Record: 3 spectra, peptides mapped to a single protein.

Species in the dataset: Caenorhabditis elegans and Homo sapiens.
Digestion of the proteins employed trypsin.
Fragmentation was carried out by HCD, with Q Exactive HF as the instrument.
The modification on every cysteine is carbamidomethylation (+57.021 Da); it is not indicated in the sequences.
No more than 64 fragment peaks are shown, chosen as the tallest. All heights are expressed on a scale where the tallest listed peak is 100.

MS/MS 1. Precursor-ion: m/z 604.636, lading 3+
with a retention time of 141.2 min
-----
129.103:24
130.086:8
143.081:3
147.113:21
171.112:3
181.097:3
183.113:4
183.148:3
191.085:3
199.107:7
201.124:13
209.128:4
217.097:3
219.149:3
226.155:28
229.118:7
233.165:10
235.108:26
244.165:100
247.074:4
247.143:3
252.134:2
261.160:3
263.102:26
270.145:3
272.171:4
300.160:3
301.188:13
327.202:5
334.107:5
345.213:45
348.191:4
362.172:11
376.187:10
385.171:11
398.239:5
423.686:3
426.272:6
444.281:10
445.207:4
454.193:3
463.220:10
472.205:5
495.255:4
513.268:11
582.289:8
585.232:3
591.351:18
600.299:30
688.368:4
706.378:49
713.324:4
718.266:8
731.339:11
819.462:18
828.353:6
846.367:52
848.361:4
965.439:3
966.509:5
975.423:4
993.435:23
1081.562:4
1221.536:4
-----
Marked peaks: 147.11: y1 +K, 244.17: y2 +P, 345.21: y3 +T, 444.28: y4 +V, 591.35: y5 +F, 706.38: y6 +D, 819.46: y7 +L, 1081.56: y9 +DF, 226.16: b2 +KP, 327.20: b3 +T, 398.24: b4 +A, 513.27: b5 +D, 600.30: b6 +S, 731.34: b7 +M, 846.37: b8 +D, 423.69: b8^2, 993.44: b9 +F, 1221.54: b11 +LD, 129.10: y1-H2O, 130.09: y1-NH3, 426.27: y4-H2O, 688.37: y6-H2O, 209.13: b2-NH3, 495.26: b5-H2O, 582.29: b6-H2O, 713.32: b7-H2O, 828.35: b8-H2O, 975.42: b9-H2O, 965.44: a9, 171.11: internal-PT-CO, 181.10: internal-PT-H2O, 183.11: internal-VT-H2O, 199.11: internal-PT, 201.12: internal-VT, 219.15: internal-FV-CO, 229.12: internal-LD, 233.17: internal-FL-CO, 235.11: internal-DF-CO, 247.07: internal-MD, 247.14: internal-FV, 252.13: internal-PTA-H2O, 261.16: internal-FL, 263.10: internal-DF, 270.15: internal-PTA, 334.11: internal-DSM, 348.19: internal-FVT, 362.17: internal-DFV, 376.19: internal-DFL, 385.17: internal-PTAD, 463.22: internal-DFVT, 472.21: internal-PTADS
Assignment: KPTADSMDFLDFVTPK
Posterior probability: 99%
Other contenders: none close

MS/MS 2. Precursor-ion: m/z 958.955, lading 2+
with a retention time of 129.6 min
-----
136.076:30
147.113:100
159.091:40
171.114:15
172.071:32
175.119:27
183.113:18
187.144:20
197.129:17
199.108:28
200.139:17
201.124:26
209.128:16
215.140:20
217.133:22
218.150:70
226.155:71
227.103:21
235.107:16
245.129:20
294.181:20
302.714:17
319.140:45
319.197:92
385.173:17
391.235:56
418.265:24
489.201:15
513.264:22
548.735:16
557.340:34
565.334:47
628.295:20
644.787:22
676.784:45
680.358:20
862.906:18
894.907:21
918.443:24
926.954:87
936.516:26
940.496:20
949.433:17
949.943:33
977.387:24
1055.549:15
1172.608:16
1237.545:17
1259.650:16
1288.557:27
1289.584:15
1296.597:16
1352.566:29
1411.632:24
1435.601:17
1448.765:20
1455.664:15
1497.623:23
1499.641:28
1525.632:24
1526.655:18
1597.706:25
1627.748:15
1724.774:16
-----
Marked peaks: 147.11: y1 +K, 218.15: y2 +A, 319.20: y3 +T, 418.27: y4 +V, 565.33: y5 +F, 680.36: y6 +D, 940.50: y8 +FL, 1055.55: y9 +D, 1289.58: y11 +SM[Oxidation], 894.91: y16^2, 226.16: b2 +KP, 513.26: b5 +TAD, 628.30: b6 +D, 977.39: b9 +SM[Oxidation]D, 489.20: b9^2, 1237.55: b11 +FL, 1352.57: b12 +D, 676.78: b12^2, 1499.64: b13 +F, 200.14: y2-H2O, 201.12: y2-NH3, 1455.66: y13-CH4SO, 1627.75: y15-CH4SO, 862.91: y16-CH4SO^2, 209.13: b2-NH3, 926.95: parent-CH4SO^2, 949.94: parent-H2O^2, 171.11: internal-PT-CO, 199.11: internal-PT, 385.17: internal-PTAD
Assignment: KPTADDSM[Oxidation]DFLDFVTAK
Posterior probability: 99%
Other contenders: none close

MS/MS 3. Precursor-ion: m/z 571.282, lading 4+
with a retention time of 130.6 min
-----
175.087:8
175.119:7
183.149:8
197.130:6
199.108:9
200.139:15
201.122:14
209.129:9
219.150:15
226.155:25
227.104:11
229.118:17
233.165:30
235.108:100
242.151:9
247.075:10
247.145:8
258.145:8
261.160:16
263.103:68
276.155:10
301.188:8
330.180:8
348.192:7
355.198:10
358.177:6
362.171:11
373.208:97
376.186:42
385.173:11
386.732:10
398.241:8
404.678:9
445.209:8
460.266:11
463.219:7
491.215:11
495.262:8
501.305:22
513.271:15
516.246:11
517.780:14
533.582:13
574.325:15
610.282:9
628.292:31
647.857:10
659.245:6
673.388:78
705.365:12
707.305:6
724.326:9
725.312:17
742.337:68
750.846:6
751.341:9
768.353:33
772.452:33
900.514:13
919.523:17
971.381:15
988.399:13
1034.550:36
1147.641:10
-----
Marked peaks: 276.16: y2 +EK, 373.21: y3 +P, 501.31: y4 +K, 673.39: y6 +TA, 772.45: y7 +V, 386.73: y7^2, 919.52: y8 +F, 460.27: y8^2, 1034.55: y9 +D, 517.78: y9^2, 1147.64: y10 +L, 574.33: y10^2, 647.86: y11^2 +F, 705.37: y12^2 +D, 226.16: b2 +KP, 398.24: b4 +TA, 513.27: b5 +D, 628.29: b6 +D, 742.34: b7 +N, 988.40: b9 +MD, 258.15: y2-H2O, 355.20: y3-H2O, 242.15: y4-H2O^2, 209.13: b2-NH3, 495.26: b5-H2O, 610.28: b6-H2O, 724.33: b7-H2O, 725.31: b7-NH3, 971.38: b9-NH3, 199.11: internal-PT, 200.14: internal-AK, 201.12: internal-VT, 219.15: internal-FV-CO, 227.10: internal-PE, 229.12: internal-LD, 233.17: internal-FL-CO, 235.11: internal-DF-CO, 247.08: internal-MD, 247.15: internal-FV, 261.16: internal-FL, 263.10: internal-DF, 301.19: internal-TAK, 330.18: internal-FVT-H2O, 348.19: internal-FVT, 362.17: internal-DFV, 376.19: internal-DFL, 385.17: internal-PTAD, 463.22: internal-DFVT, 491.22: internal-DFLD
Assignment: KPTADDNMDFLDFVTAKPEK
Posterior probability: 99%
Other contenders: none close

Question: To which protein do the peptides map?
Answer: Nucleolar protein 16 (CELE_F49E2.5, A0A4V0IKJ7, Caenorhabditis elegans).

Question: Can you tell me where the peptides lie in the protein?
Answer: KPTADDSMDFLDFVTAK (448-464), KPTADSMDFLDFVTPK (692-707), KPTADDNMDFLDFVTAKPEK (819-838).

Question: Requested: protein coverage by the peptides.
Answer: covered=53; length=1316 residues; coverage=4%